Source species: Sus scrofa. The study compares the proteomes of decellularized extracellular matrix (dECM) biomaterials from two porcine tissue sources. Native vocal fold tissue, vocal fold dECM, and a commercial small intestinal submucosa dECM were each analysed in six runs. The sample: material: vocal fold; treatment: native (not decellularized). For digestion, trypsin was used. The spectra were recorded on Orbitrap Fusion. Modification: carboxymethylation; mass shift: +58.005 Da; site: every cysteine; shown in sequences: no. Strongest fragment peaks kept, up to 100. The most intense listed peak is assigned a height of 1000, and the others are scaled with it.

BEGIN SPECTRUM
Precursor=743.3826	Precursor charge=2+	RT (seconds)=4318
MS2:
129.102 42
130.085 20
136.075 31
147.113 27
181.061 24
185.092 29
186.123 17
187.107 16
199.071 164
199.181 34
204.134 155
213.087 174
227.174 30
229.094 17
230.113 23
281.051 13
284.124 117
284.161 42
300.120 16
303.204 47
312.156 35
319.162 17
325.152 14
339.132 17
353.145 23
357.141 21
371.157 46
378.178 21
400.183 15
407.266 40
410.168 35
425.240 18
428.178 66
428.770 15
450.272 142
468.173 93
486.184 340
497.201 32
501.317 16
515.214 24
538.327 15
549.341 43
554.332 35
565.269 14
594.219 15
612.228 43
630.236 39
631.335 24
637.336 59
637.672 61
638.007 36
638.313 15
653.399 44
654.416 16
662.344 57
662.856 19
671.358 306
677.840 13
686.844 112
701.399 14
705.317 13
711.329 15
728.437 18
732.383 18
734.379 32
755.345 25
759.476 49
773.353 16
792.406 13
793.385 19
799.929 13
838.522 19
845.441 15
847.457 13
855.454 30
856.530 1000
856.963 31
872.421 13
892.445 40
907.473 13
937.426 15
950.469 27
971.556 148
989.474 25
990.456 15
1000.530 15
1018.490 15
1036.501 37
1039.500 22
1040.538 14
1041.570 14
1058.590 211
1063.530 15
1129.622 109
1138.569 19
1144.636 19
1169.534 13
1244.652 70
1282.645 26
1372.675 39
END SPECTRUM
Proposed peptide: GSPDASDPPLVFVGK
Posterior probability: 0.99
Modifications: none
Calculated monoisotopic mass: 1484.7511 Da
Mass error: -0.3 ppm
Intensity explained: 69%
Backbone bonds with an ion: 12 of 14
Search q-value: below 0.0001
Peak labels: 147.113 y1 +K | 204.134 y2 +G | 303.204 y3 +V | 450.272 y4 +F | 549.341 y5 +V | 759.476 y7 +PL | 856.530 y8 +P | 428.770 y8++ | 971.556 y9 +D | 1058.590 y10 +S | 1129.622 y11 +A | 1244.652 y12 +D | 671.358 y13++ +P | 357.141 b4 | 428.178 b5 +A | 515.214 b6 +S | 630.236 b7 +D | 937.426 b10 +PPL | 1036.501 b11 +V | 129.102 y1-H2O | 130.085 y1-NH3 | 186.123 y2-H2O | 187.107 y2-NH3 | 1041.570 y10-NH3 | 339.132 b4-H2O | 410.168 b5-H2O | 497.201 b6-H2O | 612.228 b7-H2O | 1018.490 b11-H2O | 400.183 a5 | 734.379 prec-H2O++ | 185.092 SP internal | 213.087 PD internal | 284.124 PDA internal | 300.120 SPD internal | 371.157 SPDA internal | 407.266 PPLV internal | 486.184 PDASD internal | 554.332 PPLVF internal | 653.399 PPLVFV internal